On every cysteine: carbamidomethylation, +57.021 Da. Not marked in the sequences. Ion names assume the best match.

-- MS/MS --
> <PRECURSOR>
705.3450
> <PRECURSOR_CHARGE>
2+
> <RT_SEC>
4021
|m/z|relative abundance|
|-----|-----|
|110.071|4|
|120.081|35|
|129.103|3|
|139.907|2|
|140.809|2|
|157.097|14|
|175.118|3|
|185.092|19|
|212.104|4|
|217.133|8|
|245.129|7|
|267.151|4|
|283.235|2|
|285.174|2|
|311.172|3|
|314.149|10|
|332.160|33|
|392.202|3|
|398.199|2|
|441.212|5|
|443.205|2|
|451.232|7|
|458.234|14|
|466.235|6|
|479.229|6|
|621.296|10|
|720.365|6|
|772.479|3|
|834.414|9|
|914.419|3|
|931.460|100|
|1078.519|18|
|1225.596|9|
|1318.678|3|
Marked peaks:
mz,ion
175.118,y1 +R
458.234,y4 +PGE
621.296,y5 +Y
720.365,y6 +V
834.414,y7 +N
931.460,y8 +P
466.235,y8++
1078.519,y9 +F
1225.596,y10 +F
185.092,b2 +SP
332.160,b3 +F
479.229,b4 +F
441.212,y4-NH3
314.149,b3-H2O
157.097,a2
451.232,a4
212.104,PN internal
217.133,PF-CO internal
245.129,PF internal
311.172,PNV internal
120.081,immonium F
Best match: SPFFPNVYPGER, probability 99%
Modified residues: none | Precursor mass error: -1.5 ppm | Backbone bonds with an ion: 8 of 11 | From protein: Cubilin (CUBN, O60494) | Protein positions: 829-840 | Protein's organism: Homo sapiens

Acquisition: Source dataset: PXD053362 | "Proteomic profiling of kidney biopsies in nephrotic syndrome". The biological source of the sample is Homo sapiens. Sample details: material: laser-microdissected kidney biopsy tissue (FFPE); clinical group: idiopathic nephrotic syndrome. For digestion, trypsin was used. The mass spectrometer used was Orbitrap Exploris 480, with HCD as the fragmentation method.